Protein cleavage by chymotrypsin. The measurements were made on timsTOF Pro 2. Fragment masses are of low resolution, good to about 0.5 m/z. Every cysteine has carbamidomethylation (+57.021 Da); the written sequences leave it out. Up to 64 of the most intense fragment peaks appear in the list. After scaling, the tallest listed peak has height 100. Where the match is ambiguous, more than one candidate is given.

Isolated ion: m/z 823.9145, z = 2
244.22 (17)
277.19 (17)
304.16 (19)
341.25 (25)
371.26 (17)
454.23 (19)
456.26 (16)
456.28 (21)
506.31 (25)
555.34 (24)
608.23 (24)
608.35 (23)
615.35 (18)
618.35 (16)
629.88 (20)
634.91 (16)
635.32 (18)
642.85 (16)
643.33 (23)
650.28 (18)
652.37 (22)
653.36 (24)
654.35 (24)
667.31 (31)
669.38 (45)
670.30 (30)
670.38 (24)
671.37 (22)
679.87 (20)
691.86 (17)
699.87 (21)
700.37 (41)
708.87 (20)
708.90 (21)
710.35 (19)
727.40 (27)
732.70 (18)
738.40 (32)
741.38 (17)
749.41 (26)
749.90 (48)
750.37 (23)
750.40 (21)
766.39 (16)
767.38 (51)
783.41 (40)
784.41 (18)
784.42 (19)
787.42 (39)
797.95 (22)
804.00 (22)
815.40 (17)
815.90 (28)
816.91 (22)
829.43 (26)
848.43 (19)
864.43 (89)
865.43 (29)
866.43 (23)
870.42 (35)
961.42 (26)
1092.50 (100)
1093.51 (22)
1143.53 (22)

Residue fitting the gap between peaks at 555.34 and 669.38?
Measured gap 114.04 versus residue mass 114.04: a match to asparagine (N).

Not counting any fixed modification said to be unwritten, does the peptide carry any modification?
No reportable modification.

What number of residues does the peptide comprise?
15 residues long.

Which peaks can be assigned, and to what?
341.25 is b3; 456.28 is b4; 555.34 is b5; 635.32 is y6-NH3; 652.37 is y6 or b6-NH3; 669.38 is b6; 710.35 is y13++; 749.41 is y7-H2O or b14++; 766.39 is b7-NH3; 767.38 is y7; 783.41 is b7; 784.41 is b7 isotope; 864.43 is y8; 865.43 is y8 isotope; 961.42 is y9-NH3; 1092.50 is y10; 1093.51 is y10 isotope

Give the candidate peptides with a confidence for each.
INLDVNNPDFKAGVM
Confidence: 0.99

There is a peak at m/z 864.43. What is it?
Ion: y8. m/z: 864.43. Corresponds to the last 8 residues (PDFKAGVM), charge 1+.

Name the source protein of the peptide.
RNA transcription, translation and transport factor protein (RTRAF, Q9Y224), residues 121 to 135.